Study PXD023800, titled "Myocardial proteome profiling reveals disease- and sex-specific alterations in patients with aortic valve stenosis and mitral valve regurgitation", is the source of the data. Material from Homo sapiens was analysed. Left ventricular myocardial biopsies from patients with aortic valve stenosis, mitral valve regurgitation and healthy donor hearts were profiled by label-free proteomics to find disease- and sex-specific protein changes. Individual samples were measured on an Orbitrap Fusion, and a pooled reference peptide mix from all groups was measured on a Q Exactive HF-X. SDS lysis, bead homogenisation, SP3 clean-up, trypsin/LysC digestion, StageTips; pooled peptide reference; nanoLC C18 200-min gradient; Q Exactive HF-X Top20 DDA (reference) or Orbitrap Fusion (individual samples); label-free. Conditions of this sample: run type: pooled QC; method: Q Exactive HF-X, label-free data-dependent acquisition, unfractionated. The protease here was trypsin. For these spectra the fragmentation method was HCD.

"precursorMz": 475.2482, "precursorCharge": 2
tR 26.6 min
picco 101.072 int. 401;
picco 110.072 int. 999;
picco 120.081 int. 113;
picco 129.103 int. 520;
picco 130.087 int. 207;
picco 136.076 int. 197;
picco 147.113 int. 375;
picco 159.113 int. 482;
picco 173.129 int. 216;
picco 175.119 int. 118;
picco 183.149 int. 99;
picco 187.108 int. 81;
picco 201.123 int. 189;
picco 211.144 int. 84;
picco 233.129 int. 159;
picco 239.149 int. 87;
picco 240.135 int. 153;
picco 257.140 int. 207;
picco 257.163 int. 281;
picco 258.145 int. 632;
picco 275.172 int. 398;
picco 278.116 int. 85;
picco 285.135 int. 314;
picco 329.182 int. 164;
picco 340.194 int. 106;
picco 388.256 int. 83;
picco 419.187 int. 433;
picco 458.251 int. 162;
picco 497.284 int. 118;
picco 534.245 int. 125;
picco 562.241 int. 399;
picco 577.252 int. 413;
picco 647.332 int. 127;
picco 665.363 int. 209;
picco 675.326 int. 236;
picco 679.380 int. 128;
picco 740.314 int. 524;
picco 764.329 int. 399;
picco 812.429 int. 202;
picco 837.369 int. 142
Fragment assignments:
- 147.113: y1
- 275.172: y2
- 388.256: y3
- 665.363: y6
- 812.429: y7
- 285.135: b2
- 562.241: b5
- 675.326: b6
- 129.103: y1-18
- 130.087: y1-17
- 257.163: y2-18
- 258.145: y2-17
- 257.140: a2
- 534.245: a5
- 647.332: a6
- 278.116: int(GGY)
- 101.072: imm(Q)
- 110.072: imm(H)
- 120.081: imm(F)
- 136.076: imm(Y)
Interpretation: HFGGYIQK (firm, 99%)
Calculated monoisotopic mass: 948.4818 Da | Precursor error: +0.1 ppm | Bonds covered: 5 of 7 | Source protein: Troponin T, cardiac muscle (TNNT2, P45379) | Peptide ends: one end was not made by the enzyme | Order not shown by the fragments: G3-Y5